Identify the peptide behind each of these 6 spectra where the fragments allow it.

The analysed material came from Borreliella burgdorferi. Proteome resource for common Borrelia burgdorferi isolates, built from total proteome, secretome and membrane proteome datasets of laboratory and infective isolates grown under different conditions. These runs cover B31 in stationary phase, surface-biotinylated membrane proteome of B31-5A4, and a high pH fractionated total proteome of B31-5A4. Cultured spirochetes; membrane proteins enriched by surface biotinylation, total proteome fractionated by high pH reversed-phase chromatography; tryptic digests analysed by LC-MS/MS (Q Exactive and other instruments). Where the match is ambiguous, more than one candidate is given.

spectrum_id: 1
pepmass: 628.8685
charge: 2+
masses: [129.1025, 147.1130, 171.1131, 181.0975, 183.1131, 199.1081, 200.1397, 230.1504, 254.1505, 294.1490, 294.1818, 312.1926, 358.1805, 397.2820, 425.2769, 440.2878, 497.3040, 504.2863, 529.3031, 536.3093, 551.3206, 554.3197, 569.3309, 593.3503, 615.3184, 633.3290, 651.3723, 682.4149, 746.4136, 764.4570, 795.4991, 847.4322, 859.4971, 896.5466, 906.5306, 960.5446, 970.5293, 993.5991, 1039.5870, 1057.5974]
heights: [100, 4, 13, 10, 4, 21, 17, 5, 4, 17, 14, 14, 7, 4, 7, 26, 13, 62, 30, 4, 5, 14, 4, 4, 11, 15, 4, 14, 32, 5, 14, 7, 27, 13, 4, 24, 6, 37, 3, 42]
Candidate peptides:
1) AKPTILEPIM(ox)K | 99%
Explained peaks: 147.11 = y1; 294.15 = y2; 504.29 = y4; 633.33 = y5; 746.41 = y6; 859.50 = y7; 960.54 = y8; 1057.60 = y9; 529.30 = y9 2+; 593.35 = y10 2+; 200.14 = b2; 129.10 = y1-H2O; 230.15 = y2-CH4SO; 440.29 = y4-CH4SO; 569.33 = y5-CH4SO; 615.32 = y5-H2O; 682.41 = y6-CH4SO; 795.50 = y7-CH4SO; 896.55 = y8-CH4SO; 993.60 = y9-CH4SO; 1039.59 = y9-H2O; 497.30 = y9-CH4SO 2+; 183.11 = b2-NH3; 171.11 = internal PT-CO; 181.10 = internal PT-H2O; 199.11 = internal PT; 294.18 = internal PTI-H2O; 312.19 = internal PTI; 358.18 = internal PIM(ox); 425.28 = internal PTIL; 554.32 = internal PTILE; 651.37 = internal PTILEP

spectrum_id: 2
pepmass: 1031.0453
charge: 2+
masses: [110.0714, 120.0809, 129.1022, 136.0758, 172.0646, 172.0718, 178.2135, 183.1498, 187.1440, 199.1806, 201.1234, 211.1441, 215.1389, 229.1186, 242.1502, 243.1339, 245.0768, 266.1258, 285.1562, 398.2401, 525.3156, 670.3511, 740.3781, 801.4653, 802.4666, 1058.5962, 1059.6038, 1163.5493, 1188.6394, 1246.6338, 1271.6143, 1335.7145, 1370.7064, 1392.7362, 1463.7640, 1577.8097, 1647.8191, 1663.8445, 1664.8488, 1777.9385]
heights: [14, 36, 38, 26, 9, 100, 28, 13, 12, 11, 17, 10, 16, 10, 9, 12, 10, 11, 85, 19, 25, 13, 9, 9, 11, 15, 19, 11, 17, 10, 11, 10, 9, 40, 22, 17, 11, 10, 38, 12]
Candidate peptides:
1) (ac)-QIISNAGFEGSIYIHQ(deam)IK | 85%
Explained peaks: 802.47 = y6; 1059.60 = y9; 1188.64 = y10; 1335.71 = y11; 1392.74 = y12; 1463.76 = y13; 1577.81 = y14; 1664.85 = y15; 1777.94 = y16; 129.10 = y1-H2O; 1647.82 = y15-NH3; 110.07 = Imm-H; 120.08 = Imm-F; 136.08 = Imm-Y

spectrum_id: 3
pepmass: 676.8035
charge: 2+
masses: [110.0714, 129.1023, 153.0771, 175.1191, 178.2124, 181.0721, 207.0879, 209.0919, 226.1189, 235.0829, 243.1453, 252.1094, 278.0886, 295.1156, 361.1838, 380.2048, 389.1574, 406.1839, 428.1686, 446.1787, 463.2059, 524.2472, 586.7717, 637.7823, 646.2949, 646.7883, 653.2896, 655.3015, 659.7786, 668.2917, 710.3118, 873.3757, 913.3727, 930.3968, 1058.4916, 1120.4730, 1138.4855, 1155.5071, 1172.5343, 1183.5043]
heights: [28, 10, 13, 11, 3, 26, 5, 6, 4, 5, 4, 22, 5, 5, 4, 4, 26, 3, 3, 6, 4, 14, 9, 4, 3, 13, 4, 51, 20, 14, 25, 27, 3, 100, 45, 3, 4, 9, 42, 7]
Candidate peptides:
1) (ac)-HNKGYGEYGER via the M+1 peak | 90%
Explained peaks: 175.12 = y1; 361.18 = y3; 524.25 = y4; 653.29 = y5; 710.31 = y6; 873.38 = y7; 930.40 = y8; 1058.49 = y9; 1172.53 = y10; 586.77 = y10 2+; 913.37 = y8-NH3; 1155.51 = y10-NH3; 243.15 = internal NK; 110.07 = Imm-H

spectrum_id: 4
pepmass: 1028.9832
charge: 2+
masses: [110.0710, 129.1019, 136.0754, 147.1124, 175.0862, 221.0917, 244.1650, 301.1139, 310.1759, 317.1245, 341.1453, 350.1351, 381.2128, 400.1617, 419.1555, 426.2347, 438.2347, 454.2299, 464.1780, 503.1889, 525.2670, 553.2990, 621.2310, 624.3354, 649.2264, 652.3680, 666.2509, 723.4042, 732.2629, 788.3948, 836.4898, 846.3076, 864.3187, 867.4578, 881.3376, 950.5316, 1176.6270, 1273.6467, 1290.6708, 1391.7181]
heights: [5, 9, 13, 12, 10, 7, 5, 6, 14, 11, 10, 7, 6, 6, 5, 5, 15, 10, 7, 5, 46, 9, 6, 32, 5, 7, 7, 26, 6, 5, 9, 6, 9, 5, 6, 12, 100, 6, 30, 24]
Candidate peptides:
1) YGENW(ox)TNPENIVVSGAYK | 99%
Explained peaks: 147.11 = y1; 310.18 = y2; 381.21 = y3; 438.23 = y4; 525.27 = y5; 624.34 = y6; 723.40 = y7; 836.49 = y8; 950.53 = y9; 1176.63 = y11; 1290.67 = y12; 1391.72 = y13; 221.09 = b2; 350.14 = b3; 464.18 = b4; 666.25 = b5; 881.34 = b7; 129.10 = y1-H2O; 1273.65 = y12-NH3; 788.39 = y14-H2O 2+; 649.23 = b5-NH3; 864.32 = b7-NH3; 301.11 = internal GEN; 317.12 = internal NW(ox); 341.15 = internal NPE; 454.23 = internal PENI; 503.19 = internal GENW(ox); 553.30 = internal PENIV; 652.37 = internal PENIVV; 136.08 = Imm-Y

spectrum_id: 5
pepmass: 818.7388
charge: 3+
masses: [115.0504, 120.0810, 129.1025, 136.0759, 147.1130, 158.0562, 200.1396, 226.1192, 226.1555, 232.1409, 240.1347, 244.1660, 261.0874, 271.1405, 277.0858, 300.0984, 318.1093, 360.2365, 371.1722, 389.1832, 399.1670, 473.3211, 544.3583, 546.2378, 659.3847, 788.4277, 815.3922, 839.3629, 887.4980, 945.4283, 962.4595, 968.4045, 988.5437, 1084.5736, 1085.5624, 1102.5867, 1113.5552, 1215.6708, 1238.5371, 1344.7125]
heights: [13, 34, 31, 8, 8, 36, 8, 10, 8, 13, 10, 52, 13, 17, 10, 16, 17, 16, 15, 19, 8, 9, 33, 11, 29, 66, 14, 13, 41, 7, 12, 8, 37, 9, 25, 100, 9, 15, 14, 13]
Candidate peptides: none found

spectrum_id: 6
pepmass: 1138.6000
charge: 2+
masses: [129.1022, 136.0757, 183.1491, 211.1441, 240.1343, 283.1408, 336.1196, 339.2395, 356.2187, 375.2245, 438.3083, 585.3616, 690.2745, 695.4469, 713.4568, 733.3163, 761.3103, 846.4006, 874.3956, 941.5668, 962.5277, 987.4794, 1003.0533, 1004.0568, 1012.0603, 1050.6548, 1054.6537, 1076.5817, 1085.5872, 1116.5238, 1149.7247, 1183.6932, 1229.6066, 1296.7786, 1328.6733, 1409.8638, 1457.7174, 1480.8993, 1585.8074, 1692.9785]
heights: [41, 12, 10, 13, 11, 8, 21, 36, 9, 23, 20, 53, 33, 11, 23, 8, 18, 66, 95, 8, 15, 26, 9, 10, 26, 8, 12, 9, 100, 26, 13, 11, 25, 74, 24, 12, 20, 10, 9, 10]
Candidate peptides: unknown